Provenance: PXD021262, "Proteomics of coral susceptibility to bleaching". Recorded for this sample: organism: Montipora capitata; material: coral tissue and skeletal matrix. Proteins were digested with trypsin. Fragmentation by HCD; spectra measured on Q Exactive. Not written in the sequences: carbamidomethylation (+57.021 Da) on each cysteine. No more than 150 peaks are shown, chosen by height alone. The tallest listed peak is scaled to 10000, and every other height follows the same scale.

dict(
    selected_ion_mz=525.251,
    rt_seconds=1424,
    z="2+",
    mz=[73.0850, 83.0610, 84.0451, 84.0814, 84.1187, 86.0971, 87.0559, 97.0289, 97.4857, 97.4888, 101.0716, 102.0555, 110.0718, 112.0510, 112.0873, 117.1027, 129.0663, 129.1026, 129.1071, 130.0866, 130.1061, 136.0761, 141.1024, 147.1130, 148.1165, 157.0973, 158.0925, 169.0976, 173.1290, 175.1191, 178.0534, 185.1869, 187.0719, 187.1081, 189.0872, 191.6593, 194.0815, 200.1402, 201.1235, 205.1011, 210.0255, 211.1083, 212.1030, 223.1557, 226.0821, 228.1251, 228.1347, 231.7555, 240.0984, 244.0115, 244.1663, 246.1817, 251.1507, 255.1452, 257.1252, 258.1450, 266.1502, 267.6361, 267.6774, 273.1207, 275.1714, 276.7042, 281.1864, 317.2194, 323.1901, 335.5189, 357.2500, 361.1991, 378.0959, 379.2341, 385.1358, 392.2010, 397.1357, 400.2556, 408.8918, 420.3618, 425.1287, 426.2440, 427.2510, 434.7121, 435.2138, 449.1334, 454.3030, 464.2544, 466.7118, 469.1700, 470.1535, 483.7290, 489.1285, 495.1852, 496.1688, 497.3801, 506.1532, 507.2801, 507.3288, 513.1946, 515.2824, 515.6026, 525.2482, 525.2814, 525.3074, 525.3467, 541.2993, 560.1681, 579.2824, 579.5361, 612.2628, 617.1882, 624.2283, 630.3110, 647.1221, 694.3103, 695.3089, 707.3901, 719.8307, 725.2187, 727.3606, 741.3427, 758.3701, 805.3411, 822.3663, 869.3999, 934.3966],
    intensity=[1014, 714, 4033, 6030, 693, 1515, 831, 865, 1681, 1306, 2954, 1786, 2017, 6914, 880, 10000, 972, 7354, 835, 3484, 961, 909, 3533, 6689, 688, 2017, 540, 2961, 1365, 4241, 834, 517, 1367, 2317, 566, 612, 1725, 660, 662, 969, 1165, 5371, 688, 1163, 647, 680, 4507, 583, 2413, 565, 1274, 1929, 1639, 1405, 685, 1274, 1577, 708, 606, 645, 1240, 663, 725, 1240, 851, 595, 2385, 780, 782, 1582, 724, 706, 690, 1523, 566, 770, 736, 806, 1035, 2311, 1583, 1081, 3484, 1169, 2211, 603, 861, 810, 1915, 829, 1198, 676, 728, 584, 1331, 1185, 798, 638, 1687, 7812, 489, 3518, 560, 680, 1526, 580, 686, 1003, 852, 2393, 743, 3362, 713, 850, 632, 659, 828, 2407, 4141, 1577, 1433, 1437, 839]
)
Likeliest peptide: VQQDDM[+15.9949]AVK
Confidence: 99%
Runners-up: -
Bond coverage: 7 of 8
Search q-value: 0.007
Fragment matches: y1 147.1130; y2 246.1817; y3 317.2194; y4 464.2544; y5 579.2824; y6 694.3103; y7 822.3663; b2 228.1347; y1-H2O 129.1026; y1-NH3 130.0866; y4-CH4SO 400.2556; y5-CH4SO 515.2824; y6-CH4SO 630.3110; y7-CH4SO 758.3701; y7-NH3 805.3411; y8-H2O^2 466.7118; b2-NH3 211.1083; a2 200.1402; p^2 525.2482; Q-NH3 immonium 84.0451; K-NH3 immonium 84.0814; Q immonium 101.0716; y1-H2O+i 130.1061; y1+i 148.1165; y6+i 695.3089